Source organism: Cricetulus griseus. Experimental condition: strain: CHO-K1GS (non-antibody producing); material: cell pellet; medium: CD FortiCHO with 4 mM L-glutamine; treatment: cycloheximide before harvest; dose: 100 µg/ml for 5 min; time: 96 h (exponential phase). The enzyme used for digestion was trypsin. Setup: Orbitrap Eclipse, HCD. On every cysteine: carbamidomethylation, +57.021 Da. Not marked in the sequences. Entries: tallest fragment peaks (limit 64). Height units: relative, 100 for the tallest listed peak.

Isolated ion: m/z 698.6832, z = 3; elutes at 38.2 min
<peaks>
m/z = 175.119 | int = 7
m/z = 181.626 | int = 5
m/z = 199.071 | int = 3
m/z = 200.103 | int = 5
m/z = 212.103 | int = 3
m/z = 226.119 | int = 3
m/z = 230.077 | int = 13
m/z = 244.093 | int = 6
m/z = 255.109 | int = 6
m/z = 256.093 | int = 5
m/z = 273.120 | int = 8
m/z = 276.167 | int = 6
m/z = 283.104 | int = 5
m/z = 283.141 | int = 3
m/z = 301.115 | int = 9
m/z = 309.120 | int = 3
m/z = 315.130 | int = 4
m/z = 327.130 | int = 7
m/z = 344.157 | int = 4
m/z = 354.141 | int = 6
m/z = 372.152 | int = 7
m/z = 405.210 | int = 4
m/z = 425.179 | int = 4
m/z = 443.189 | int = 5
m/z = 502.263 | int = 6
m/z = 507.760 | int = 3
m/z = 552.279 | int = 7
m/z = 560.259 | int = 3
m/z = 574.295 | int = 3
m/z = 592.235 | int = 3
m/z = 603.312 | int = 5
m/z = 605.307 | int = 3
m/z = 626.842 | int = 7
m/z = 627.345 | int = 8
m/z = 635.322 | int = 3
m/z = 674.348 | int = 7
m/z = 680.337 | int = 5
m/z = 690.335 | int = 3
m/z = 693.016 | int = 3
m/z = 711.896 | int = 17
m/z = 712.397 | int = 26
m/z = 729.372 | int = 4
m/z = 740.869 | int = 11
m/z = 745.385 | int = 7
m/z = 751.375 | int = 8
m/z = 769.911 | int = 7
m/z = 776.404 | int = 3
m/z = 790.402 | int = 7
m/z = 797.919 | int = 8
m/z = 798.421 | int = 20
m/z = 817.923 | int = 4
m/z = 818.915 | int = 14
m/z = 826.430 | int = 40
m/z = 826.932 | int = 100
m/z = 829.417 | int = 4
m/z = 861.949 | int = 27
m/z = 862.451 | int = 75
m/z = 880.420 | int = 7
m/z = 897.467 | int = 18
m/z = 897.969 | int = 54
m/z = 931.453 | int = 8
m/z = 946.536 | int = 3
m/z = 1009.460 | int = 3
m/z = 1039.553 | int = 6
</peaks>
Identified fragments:
m/z 175.12: y1+
m/z 200.10: int GAA
m/z 230.08: b3+
m/z 244.09: int DGA
m/z 273.12: a4+
m/z 283.10: b4-H2O+
m/z 301.12: b4+
m/z 315.13: int DGAA
m/z 344.16: a5+
m/z 354.14: b5-H2O+
m/z 372.15: b5+
m/z 425.18: b6-H2O+
m/z 443.19: b6+
m/z 574.30: y5+
m/z 626.84: y12++
m/z 627.35: y12++ 13C
m/z 711.90: y14++
m/z 712.40: y14++ 13C
m/z 797.92: y16++
m/z 817.92: y17-NH3++
m/z 826.43: y17++
m/z 829.42: y8+
m/z 861.95: y18++
m/z 897.47: y19++
m/z 1039.55: y10+
Candidate peptides:
1) GDGAAAGGDGLGRPLGPTPSQSR	0.99
PTMs: none | Theoretical neutral mass: 2093.0250 Da | Mass error: +1.3 ppm | Matched intensity: 37% | Precursor neutral mass: 2093.028 Da